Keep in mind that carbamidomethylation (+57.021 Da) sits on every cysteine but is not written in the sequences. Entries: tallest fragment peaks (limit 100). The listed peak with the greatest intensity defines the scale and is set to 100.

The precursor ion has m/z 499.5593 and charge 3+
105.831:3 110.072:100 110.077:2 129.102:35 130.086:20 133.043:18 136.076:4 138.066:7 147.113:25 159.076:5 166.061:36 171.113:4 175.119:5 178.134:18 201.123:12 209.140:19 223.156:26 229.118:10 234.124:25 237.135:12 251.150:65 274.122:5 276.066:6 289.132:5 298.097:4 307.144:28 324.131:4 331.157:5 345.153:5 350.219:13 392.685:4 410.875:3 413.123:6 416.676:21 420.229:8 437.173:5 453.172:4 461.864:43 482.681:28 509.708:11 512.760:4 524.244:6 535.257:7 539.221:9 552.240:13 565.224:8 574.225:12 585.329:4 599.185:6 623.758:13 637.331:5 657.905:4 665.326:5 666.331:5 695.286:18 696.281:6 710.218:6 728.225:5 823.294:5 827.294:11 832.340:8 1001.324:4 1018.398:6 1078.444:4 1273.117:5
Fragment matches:
| m/z | ion |
|---|---|
| 147.113 | y1 |
| 307.144 | y2 |
| 420.229 | y3 |
| 535.257 | y4 |
| 695.286 | y5 |
| 832.340 | y6 |
| 416.676 | y6^2 |
| 1018.398 | y8 |
| 509.708 | y8^2 |
| 574.225 | y9^2 |
| 623.758 | y10^2 |
| 461.864 | y11^3 |
| 251.150 | b2 |
| 350.219 | b3 |
| 665.326 | b6 |
| 539.221 | b9^2 |
| 129.102 | y1-H2O |
| 130.086 | y1-NH3 |
| 289.132 | y2-H2O |
| 565.224 | y9-H2O^2 |
| 392.685 | b7-H2O^2 |
| 223.156 | a2 |
| 637.331 | a6 |
| 201.123 | internal VE-CO |
| 209.140 | internal HV-CO |
| 229.118 | internal VE |
| 237.135 | internal HV |
| 274.122 | internal IC |
| 276.066 | internal CD |
| 298.097 | internal HC |
| 324.131 | internal GEH |
| 413.123 | internal HCD |
| 453.172 | internal EGEH |
| 110.072 | imm H |
| 133.043 | imm C(cam) |
Top candidate: LHVEGEHCDICK - confident
Modified residues: only the fixed ones; Calculated monoisotopic mass: 1495.6548 Da; Precursor error: +0.9 ppm; Intensity explained: 71%; Bonds covered: 10 of 11

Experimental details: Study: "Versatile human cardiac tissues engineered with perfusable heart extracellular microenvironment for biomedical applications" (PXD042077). Sample from Sus scrofa domesticus. Recorded for this sample: material: decellularized heart extracellular matrix hydrogel. The proteins were cleaved with trypsin. Fragmentation by HCD; spectra measured on Q Exactive HF.